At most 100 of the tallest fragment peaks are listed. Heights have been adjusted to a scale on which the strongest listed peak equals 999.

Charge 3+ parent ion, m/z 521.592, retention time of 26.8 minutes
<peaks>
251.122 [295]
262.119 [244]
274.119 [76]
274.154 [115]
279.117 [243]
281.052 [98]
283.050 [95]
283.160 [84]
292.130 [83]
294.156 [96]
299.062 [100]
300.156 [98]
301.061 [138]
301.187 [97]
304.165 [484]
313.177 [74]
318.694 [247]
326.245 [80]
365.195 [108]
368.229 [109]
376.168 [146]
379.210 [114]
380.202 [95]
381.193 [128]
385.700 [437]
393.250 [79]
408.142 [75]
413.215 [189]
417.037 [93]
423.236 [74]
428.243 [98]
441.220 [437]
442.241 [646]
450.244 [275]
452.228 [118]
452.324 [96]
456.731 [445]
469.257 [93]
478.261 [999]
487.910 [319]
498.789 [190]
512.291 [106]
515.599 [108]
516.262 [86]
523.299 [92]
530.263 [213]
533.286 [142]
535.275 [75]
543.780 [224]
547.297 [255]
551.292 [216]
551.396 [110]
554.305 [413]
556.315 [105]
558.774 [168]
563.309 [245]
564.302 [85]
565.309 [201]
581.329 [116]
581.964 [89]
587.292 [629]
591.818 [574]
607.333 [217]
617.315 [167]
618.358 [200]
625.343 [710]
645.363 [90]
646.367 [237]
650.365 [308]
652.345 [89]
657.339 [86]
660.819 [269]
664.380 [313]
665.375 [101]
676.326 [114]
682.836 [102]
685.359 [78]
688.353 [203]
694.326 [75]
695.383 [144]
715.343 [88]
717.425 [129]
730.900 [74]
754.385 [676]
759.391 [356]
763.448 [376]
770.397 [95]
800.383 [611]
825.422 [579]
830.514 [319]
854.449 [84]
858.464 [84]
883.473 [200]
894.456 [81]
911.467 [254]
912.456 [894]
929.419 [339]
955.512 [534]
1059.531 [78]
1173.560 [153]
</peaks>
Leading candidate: TPMFMPVATHAGFR
Confidence: 99%
Modified residues: none | Molecular formula: C71H107N19O17S2 | Monoisotopic mass: 1561.7534 Da | Matched intensity: 17% | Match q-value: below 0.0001 | Source protein: Queuine tRNA-ribosyltransferase (tgt, Q1D3M0) | Residues: 29-42 | Protein's organism: Myxococcus xanthus | Measured neutral mass: 1561.754 Da | Stretches of unproven order: G12-R14
Interpreted peaks: 294.156 y5 2+, 379.210 y3, 380.202 y7 2+, 450.244 y4, 469.257 y9-H2O 2+, 478.261 y9 2+, 487.910 y13 3+, 543.780 y10 2+, 617.315 y11 2+, 682.836 y12 2+, 688.353 y6, 759.391 y7, 858.464 y8, 955.512 y9
Probably mixed in: IGAVHSVVFGGFSAEALHER (4+, m/z 521.52): 304.165 y2, 441.220 y3, 554.305 y4, 565.309 b6, 625.343 y5, 664.380 b7, 754.385 y6, 763.448 b8, 825.422 y7, 912.456 y8, 1059.531 y9, 1173.560 y11

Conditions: The biological source of the sample is Myxococcus xanthus DK 1622. Experimental condition: strain: DK1622 background; material: cells. The protein sample was treated with trypsin for digestion. The instrument was Orbitrap Exploris 480, and the fragmentation method was HCD.